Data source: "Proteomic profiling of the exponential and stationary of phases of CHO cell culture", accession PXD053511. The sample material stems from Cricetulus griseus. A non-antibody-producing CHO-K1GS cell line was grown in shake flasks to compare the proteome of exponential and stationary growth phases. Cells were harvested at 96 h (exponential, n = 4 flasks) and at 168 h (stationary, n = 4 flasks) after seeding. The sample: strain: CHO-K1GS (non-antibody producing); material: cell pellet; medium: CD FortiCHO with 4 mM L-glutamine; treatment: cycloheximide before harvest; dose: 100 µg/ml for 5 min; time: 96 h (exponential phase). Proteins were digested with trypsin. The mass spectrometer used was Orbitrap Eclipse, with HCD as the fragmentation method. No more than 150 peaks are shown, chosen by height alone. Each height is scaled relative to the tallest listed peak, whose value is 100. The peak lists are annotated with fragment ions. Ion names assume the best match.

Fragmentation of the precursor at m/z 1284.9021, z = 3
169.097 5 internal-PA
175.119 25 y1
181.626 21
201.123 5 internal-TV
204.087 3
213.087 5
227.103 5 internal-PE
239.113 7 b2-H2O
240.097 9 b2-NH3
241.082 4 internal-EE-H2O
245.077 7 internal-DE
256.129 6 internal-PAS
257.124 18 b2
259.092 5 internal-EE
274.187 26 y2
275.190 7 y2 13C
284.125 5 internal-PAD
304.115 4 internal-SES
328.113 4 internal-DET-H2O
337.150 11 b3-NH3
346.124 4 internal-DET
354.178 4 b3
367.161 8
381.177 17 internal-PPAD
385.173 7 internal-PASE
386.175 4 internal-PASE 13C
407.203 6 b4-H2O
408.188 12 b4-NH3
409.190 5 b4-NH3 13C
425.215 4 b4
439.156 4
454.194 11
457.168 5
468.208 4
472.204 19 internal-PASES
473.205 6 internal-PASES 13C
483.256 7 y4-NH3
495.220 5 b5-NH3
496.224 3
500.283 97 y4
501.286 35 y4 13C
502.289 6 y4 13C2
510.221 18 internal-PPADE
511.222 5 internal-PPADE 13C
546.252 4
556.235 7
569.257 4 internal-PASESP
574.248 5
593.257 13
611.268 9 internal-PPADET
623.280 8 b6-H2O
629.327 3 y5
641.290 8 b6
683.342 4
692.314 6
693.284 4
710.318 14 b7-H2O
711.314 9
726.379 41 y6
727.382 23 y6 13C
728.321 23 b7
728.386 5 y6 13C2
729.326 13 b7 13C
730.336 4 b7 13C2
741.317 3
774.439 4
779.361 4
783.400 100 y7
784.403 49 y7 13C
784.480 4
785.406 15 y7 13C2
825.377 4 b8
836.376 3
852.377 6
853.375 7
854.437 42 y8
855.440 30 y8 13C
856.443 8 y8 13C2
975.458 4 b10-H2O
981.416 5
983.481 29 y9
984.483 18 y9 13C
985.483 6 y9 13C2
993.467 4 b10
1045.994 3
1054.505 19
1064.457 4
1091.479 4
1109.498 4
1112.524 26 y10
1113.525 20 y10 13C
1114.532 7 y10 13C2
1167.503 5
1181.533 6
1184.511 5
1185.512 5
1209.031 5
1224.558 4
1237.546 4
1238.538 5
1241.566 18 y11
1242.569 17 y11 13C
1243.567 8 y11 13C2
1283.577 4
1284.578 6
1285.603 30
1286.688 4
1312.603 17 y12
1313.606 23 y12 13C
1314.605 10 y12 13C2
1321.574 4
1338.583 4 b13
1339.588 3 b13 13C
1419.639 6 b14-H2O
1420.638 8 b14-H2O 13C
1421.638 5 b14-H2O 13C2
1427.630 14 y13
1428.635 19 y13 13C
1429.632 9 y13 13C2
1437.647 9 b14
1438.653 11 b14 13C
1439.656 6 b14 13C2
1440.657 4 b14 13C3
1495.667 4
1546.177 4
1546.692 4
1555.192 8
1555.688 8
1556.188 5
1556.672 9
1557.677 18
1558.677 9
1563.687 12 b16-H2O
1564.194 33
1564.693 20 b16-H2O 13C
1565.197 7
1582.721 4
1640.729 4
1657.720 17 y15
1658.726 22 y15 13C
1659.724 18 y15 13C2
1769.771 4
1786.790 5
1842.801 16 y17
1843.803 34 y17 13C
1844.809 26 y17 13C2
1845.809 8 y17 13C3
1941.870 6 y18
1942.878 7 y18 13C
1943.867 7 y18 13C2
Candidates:
1. QQPASESPPADETVGSGGSEVGQTEDAEEEAGPEPEVR: 99%
Modifications: none; Calculated mass: 3851.6729 Da; Precursor mass error: +3.0 ppm; Intensity explained: 77%; Cleavages seen: 24 of 37; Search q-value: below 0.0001; Protein: Eukaryotic translation initiation factor 3 subunit B (Eif3b, A0A3L7HQ14); Position in protein: 22-59; Protein's organism: Cricetulus griseus; Measured neutral mass: 3851.684 Da; Residues whose order the peaks leave open: S5-E6, P9-A10, D11-T13, G15-E20, G22-Q23, T24-E25, P35-E36